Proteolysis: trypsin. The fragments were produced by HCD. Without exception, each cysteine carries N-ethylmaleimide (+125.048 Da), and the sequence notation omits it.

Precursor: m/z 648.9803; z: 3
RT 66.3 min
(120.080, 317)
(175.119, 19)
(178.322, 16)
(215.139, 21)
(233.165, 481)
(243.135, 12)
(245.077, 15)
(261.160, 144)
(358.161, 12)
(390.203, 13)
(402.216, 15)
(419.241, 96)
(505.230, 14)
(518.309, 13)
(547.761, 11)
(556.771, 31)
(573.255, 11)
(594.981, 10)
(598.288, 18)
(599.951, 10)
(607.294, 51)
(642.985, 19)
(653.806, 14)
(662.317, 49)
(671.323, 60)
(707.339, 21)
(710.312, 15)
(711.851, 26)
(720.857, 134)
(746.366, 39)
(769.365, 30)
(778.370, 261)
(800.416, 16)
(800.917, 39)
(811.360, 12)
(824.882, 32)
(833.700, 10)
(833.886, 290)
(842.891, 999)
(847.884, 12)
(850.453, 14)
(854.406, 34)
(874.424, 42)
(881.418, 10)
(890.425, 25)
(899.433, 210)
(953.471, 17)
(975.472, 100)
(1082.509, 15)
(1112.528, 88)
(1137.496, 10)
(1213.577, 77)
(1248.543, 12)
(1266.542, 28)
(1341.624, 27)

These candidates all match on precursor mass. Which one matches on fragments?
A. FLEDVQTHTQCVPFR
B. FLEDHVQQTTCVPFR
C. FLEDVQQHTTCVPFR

Answer A: FLEDVQTHTQCVPFR. b and y ions matched to peaks: 18 for A, 11 for B and 15 for C.

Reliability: 99%
Marked peaks: imm F 120.080; y1+ 175.119; internal LE-CO 215.139; a2+ 233.165; internal LE 243.135; internal ED 245.077; b2+ 261.160; internal LED 358.161; b3+ 390.203; y3-NH3+ 402.216; y3+ 419.241; b4+ 505.230; y4+ 518.309; y8-H2O++ 547.761; y8++ 556.771; y9-H2O++ 598.288; y9++ 607.294; y10-H2O++ 662.317; y10++ 671.323; y11-H2O++ 711.851; y11++ 720.857; y5+ 746.366; y12-H2O++ 769.365; y12++ 778.370; y13-H2O++ 833.886; y13++ 842.891; y6+ 874.424; y14-H2O++ 890.425; y14++ 899.433; y7+ 975.472; y8+ 1112.528; y9+ 1213.577